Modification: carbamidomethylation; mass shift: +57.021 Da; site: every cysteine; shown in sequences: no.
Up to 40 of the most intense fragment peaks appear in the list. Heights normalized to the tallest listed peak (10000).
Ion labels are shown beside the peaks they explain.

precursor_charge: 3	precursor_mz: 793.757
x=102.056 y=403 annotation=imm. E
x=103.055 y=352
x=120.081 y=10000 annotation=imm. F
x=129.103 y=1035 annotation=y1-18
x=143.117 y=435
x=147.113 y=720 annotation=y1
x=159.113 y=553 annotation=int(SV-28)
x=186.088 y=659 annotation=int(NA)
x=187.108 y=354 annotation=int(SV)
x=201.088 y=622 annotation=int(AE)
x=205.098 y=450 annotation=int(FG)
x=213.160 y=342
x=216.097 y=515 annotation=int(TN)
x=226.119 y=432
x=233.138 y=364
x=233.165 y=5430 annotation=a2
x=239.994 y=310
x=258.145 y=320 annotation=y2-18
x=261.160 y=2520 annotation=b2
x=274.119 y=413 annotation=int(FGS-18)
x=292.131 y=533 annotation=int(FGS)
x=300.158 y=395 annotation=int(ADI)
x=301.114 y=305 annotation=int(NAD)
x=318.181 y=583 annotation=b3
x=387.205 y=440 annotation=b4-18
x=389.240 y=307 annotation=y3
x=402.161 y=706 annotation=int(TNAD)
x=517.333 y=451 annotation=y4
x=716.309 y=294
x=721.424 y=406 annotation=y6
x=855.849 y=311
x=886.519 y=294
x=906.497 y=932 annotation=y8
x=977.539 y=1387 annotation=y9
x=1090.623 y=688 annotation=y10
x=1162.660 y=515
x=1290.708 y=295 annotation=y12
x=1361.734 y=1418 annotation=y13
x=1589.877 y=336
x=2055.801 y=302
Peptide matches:
- LFGSVTNADIAEALAGQGFKLEK - high, 99%
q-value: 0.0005
Source protein: Large ribosomal subunit protein bL9 (rplI, Q0K9E8)
Residues whose order the peaks leave open: L1-F2, S4-I10, E12-A13, G16-Q17, G18-F19, L21-E22

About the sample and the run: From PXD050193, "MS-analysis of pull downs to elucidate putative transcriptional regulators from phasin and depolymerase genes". Organism of origin: Cupriavidus necator H16. Sample conditions: strain: Re2058/pCB113 (derived from H16); material: promoter pull-down eluate from crude protein extract; medium: mineral salts medium with canola oil and urea; treatment: promoter DNA pull-down. Proteins were digested with trypsin. Data acquired on Q Exactive HF. Multiply charged fragments may be listed at their singly charged m/z, since the data were charge-deconvoluted.